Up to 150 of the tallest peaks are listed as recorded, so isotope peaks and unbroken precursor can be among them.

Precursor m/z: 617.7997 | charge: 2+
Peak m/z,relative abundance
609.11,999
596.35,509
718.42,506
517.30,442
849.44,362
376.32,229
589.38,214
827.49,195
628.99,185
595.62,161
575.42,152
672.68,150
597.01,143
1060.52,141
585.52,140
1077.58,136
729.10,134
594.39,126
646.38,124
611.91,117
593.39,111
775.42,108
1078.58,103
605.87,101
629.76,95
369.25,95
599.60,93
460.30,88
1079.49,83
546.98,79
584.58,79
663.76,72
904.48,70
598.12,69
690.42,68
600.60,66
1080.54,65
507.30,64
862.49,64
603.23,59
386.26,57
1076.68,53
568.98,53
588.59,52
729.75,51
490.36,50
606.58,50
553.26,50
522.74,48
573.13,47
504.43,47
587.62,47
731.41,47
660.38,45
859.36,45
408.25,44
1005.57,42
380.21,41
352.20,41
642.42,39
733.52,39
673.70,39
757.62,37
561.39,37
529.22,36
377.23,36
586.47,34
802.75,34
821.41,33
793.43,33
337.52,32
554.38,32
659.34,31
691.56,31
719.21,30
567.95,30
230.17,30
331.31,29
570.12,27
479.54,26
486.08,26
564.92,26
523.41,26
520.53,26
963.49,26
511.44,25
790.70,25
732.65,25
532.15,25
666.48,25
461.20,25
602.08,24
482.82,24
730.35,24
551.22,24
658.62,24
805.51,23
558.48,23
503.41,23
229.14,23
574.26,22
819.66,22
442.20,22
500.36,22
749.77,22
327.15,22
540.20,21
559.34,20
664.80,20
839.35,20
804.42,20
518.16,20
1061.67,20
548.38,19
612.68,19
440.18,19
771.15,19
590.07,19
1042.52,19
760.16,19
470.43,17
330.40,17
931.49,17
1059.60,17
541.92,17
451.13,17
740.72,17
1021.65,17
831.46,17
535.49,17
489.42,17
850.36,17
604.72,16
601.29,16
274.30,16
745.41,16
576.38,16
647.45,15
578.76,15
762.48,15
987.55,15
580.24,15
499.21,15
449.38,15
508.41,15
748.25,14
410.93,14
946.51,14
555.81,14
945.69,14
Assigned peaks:
609.11: p-H2O^2
718.42: b4
517.30: y4
849.44: b5
589.38: b3
1060.52: b7
646.38: y5
775.42: y6
369.25: y3-NH3
460.30: b2
904.48: y7
386.26: y3
561.39: a3
331.31: b1
461.20: b2 M+1
518.16: y4 M+1
1061.67: b7 M+1
850.36: b5 M+1
647.45: y5 M+1
Peptide call: (+229.16)-TEEEMPNR
Probability: 0.99
PTMs: a TMT 6/10/11-plex tag on the N-terminus
Chemical formula: C47[13C]4H84N13[15N]O19S
Calculated mass: 1233.5862 Da
Mass error: -1.1 ppm
Explained intensity: 34%
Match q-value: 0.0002
Source protein: Centrosome-associated protein 350 (CEP350, Q5VT06)
Residues the ladder does not order: P6-N7

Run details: The material is from Homo sapiens. Peptides were produced with trypsin as the protease. Instrument: Orbitrap Fusion Lumos, CID. The fragment scans are low resolution (about ±0.5 m/z).